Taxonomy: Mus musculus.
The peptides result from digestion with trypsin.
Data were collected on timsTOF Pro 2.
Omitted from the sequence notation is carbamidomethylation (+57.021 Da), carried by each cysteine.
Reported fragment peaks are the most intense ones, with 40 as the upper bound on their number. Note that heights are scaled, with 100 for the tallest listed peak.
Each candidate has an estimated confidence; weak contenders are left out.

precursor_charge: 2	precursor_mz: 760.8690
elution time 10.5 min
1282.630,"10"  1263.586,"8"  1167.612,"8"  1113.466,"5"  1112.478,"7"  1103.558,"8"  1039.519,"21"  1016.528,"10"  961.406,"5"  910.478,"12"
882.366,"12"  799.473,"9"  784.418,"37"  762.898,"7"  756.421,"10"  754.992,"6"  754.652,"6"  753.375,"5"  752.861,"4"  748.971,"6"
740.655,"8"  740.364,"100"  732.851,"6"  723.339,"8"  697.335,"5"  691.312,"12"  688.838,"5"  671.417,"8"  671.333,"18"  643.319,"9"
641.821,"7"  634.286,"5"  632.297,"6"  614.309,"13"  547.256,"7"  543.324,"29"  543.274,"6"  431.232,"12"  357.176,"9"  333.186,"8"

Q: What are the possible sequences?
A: GSLCSGCQKPITGR
How sure: 99%
Next best: n/a

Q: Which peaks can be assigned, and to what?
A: 333.186 y3, 543.274 y10-H2O 2+, 543.324 y5, 632.297 y11 2+, 671.417 y6, 688.838 y12 2+, 799.473 y7, 1016.528 y9, 1103.558 y10, 1263.586 y11

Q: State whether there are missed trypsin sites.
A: The peptide contains none.

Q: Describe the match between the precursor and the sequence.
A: m/z (calc) = 760.8690; error = -0.1 ppm.

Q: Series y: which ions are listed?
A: y3, y5, y6, y7, y9, y10, y11 and y12.

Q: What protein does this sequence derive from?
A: Paxillin (Pxn, Q8VI36), residues 532 to 545.